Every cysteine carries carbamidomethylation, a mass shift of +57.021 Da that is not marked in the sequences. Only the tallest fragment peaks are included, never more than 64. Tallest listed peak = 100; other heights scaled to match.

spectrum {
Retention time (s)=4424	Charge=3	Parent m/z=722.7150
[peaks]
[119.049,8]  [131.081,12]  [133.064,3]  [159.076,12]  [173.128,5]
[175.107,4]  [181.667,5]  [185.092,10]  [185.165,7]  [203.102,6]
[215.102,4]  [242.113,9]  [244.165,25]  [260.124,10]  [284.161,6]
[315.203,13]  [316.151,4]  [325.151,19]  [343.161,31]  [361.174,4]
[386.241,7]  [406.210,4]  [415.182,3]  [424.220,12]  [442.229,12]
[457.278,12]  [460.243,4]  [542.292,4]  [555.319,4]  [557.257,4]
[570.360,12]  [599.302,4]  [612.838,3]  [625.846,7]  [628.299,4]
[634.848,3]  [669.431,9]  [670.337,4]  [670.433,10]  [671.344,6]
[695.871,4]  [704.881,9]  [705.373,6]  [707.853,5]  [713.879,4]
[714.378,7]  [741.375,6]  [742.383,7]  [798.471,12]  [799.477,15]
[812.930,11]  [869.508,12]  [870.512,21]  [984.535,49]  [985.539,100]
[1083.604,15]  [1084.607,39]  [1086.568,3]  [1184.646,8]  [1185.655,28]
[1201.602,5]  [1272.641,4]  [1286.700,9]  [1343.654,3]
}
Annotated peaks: 812.930 (y(16)^2), 185.165 (a(2)), 1201.602 (y(11)), 707.853 (y(14)^2), 542.292 (b(6)), 628.299 (y(12)-NH3^2), 1272.641 (y(12)), 1086.568 (y(10)), 1343.654 (y(13))
Match: VISNGAPLAAAN(deam)GVHTFATTPR (confidence 0.65)
Observed mass: 2165.123 Da

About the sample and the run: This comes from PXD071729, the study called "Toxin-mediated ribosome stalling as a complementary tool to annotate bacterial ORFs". Taxonomy: Mycobacterium tuberculosis H37Rv. The protease here was trypsin. Acquisition was done on Orbitrap Eclipse.